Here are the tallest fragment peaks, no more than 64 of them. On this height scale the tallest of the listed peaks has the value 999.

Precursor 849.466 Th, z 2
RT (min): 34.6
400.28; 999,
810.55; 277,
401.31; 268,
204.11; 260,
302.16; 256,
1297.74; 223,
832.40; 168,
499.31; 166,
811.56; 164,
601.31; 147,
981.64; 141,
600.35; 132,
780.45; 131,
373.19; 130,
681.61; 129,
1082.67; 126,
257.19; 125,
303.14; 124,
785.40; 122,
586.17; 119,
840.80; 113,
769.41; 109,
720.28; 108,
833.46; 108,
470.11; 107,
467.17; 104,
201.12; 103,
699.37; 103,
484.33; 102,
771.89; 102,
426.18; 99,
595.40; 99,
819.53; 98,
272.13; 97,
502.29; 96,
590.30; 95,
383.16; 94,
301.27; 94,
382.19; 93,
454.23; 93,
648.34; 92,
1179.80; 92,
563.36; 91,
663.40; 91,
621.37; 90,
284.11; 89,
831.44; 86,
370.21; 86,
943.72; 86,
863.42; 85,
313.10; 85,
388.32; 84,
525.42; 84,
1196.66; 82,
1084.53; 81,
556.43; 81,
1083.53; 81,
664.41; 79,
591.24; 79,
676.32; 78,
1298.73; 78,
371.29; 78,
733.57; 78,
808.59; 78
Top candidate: GLMVTNTGNPITVPVGK (confident)
PTMs: none | Chemical formula: C74H128N20O23S | Calculated mass: 1696.9182 Da | Intensity explained: 45% | Backbone bonds with an ion: 10 of 16 | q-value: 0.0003
Labelled peaks: 204.11 y2; 284.11 b3-H2O; 302.16 b3; 373.19 a4; 382.19 y4-H2O; 383.16 b4-H2O or y4-NH3; 400.28 y4; 484.33 b5-H2O; 499.31 y5; 502.29 b5; 600.35 y6; 699.37 b7-H2O; 810.55 y8; 811.56 y8 M+1; 981.64 y10; 1082.67 y11; 1083.53 y11 M+1; 1196.66 y12; 1297.74 y13; 1298.73 b13

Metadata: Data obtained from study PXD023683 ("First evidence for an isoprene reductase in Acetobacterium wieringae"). The sample: organism: enrichment culture (Acetobacterium wieringae and Comamonas sp.); material: cells; medium: H2/bicarbonate minimal medium; treatment: isoprene; time: 10 days. The peptides result from digestion with trypsin. How were the spectra acquired? On Orbitrap Fusion Lumos, using HCD. Expect fragment mass errors of up to 0.5 m/z.